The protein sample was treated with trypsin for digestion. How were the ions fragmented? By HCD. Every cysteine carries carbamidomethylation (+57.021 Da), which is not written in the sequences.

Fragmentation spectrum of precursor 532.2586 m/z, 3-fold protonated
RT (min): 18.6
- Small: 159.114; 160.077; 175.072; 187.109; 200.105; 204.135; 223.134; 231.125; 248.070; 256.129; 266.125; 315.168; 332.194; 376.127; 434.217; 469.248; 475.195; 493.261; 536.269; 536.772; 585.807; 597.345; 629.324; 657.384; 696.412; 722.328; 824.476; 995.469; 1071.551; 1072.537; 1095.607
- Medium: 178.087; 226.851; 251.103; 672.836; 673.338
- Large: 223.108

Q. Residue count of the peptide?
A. It contains 14 residues.

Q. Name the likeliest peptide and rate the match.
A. SYSSVSCQVKHQGK (99%)

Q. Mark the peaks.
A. 204.14: y(2) | 332.19: y(3) | 469.25: y(4) | 597.35: y(5) | 696.41: y(6) | 824.48: y(7) | 1071.55: y(9) | 536.27: y(9)++ | 585.81: y(10)++ | 629.32: y(11)++ | 672.84: y(12)++ | 251.10: b(2) | 187.11: y(2)-NH3 | 315.17: y(3)-NH3 | 223.11: a(2) | 175.07: internal SS | 248.07: internal SC | 266.13: internal HQ | 376.13: internal SCQ | 475.20: internal VSCQ | 536.77: y(9)++ iso1 | 673.34: y(12)++ iso1

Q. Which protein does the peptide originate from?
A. Immmunoglobulin lambda light chain variable region (IGL, A0A0A1E6N5), residues 212 to 225; number of other genes with the same peptide: 2.

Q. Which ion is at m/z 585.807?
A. m/z 585.807 is due to y(10)++, that is, the last 10 residues (VSCQVKHQGK), charge 2+.